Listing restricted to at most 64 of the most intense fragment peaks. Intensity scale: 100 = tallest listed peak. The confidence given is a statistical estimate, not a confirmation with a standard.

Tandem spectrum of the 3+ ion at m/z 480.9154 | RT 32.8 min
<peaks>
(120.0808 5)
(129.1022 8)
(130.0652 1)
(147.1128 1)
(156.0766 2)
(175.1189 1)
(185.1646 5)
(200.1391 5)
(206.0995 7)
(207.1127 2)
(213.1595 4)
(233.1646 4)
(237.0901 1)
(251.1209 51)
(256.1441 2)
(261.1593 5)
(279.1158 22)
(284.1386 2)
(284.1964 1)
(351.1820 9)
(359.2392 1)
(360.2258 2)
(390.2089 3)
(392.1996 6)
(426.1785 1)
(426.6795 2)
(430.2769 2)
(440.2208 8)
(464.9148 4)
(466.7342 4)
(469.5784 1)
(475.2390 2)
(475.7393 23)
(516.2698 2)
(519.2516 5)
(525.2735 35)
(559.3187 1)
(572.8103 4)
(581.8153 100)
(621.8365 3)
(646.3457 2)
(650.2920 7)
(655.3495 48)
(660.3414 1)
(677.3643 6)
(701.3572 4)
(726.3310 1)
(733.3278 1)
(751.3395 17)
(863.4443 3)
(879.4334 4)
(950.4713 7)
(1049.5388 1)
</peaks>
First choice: MFLVAKTMETNR
Probability correct: 0.99
PTMs: none
Molecular formula: C62H105N17O18S2
Theoretical neutral mass: 1439.7265 Da
Precursor mass error: -1.5 ppm
Intensity explained: 85%
Cleavages seen: 10 of 11
Neutral mass: 1439.724 Da
Residues whose order the peaks leave open: T10-N11
Fragment annotation: y1 175.12; y3 390.21; y4 519.25; y5 650.29; y6 751.34; y7 879.43; y7(2+) 440.22; y8 950.47; y8(2+) 475.74; y9 1049.54; y9(2+) 525.27; y10(2+) 581.82; y11(2+) 655.35; b2 279.12; b3 392.20; y6-18 733.33; y8-18(2+) 466.73; y9-18(2+) 516.27; y10-18(2+) 572.81; y11-18(2+) 646.35; a2 251.12; parent-17(3+) 475.24; LV-28 internal 185.16; AK internal 200.14; LV internal 213.16; FL-28 internal 233.16; FL internal 261.16; LVA internal 284.20; FLV internal 360.23; imm. F 120.08

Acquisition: The sample: run type: standard. Fragmentation | HCD. These are synthetic peptides, not a digest.